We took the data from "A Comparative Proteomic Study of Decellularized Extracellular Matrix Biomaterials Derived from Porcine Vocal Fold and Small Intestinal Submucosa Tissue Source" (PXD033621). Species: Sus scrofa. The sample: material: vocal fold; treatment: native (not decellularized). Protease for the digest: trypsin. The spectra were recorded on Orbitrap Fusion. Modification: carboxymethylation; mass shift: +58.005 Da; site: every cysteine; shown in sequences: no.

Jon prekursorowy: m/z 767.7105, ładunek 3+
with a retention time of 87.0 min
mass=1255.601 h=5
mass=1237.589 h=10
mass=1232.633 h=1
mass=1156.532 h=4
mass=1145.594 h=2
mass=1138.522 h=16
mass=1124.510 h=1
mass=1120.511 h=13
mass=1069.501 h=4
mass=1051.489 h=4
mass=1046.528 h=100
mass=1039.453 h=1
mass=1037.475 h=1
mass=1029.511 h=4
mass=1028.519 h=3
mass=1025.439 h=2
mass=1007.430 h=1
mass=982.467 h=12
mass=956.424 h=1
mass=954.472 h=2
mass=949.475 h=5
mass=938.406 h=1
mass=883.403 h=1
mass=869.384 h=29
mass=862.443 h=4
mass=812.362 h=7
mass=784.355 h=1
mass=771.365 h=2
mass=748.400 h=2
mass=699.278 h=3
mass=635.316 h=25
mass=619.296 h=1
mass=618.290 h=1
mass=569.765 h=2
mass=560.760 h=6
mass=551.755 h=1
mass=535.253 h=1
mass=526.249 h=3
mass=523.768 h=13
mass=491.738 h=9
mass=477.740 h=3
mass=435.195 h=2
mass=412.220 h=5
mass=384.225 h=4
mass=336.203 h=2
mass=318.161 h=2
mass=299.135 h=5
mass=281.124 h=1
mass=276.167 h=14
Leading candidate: VVHCSDLGLSSVPSNIPFDTR
Confidence in the match: very strong
Elemental formula: C99H157N27O34S
Precursor mass error: -0.4 ppm
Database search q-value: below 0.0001
Taxon: Sus scrofa
Neutral mass: 2300.110 Da
Residues whose order the peaks leave open: V1-H3, C4-D6, P17-D19, T20-R21
What each peak is: 276.17 (y(2)); 281.12 (internal PSN-H2O); 299.14 (internal PSN); 318.16 (y(5)^2+); 336.20 (b(3)); 412.22 (internal PSNI); 435.20 (b(8)^2+); 491.74 (b(9)^2+); 523.77 (y(9)^2+); 526.25 (b(10)-H2O^2+); 535.25 (b(10)^2+); 569.77 (b(11)-H2O^2+); 618.29 (y(5)-NH3); 619.30 (b(12)-H2O^2+); 635.32 (y(5)); 699.28 (b(6)); 748.40 (y(6)); 812.36 (b(7)); 862.44 (y(7)); 869.38 (b(8)); 949.48 (y(8)); 954.47 (a(9)); 982.47 (b(9)); 1028.52 (y(9)-H2O); 1029.51 (y(9)-NH3); 1046.53 (y(9)); 1051.49 (b(10)-H2O); 1069.50 (b(10)); 1138.52 (b(11)-H2O); 1145.59 (y(10)); 1156.53 (b(11)); 1232.63 (y(11)); 1237.59 (b(12)-H2O); 1255.60 (b(12))